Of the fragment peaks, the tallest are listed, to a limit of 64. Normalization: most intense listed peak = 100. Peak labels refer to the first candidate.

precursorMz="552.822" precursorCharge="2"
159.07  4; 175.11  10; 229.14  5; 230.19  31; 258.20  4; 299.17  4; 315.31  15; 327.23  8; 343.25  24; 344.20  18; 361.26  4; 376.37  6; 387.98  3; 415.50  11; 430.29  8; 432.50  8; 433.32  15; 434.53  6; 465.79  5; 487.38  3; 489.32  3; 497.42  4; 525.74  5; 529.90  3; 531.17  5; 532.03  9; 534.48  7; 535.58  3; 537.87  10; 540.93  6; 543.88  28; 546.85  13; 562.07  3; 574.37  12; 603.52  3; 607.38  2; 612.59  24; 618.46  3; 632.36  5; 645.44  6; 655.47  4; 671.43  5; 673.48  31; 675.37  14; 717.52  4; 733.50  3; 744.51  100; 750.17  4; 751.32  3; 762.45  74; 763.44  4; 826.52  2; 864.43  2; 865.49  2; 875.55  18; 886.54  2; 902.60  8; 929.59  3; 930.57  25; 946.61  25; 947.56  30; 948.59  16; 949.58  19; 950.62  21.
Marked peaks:
175.11	y1 +R
361.26	y2 +W
618.46	y5 +SVA
675.37	y6 +G
762.45	y7 +S
343.25	b1 +[TMT6plex]-I
430.29	b2 +S
487.38	b3 +G
574.37	b4 +S
673.48	b5 +V
744.51	b6 +A
930.57	b7 +W
655.47	b5-H2O
315.31	a1
645.44	a5
902.60	a7
543.88	precursor-H2O^2
159.07	imm(W)
763.44	y7 iso1
Potential peptides:
  [TMT6plex]-ISGSVAWR 99%
Calculated monoisotopic mass: 1103.6290 Da
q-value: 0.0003
Taxon: Homo sapiens
Neutral mass: 1103.629 Da
Residues the ladder does not order: none

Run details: Taxonomy: Homo sapiens. Conditions of this sample: run type: fraction series; strain: Jurkat; material: cells; health: T-cell acute lymphoblastic leukemia cell line; time: 4 hours; tmt channels: vehicle (DMSO) x3, ALV1 1 µM, ALV2 1 µM; fraction: 22. Proteins were proteolysed with trypsin. How were the spectra acquired? On Orbitrap Fusion Lumos, using CID. The fragment scans are low resolution (about ±0.5 m/z).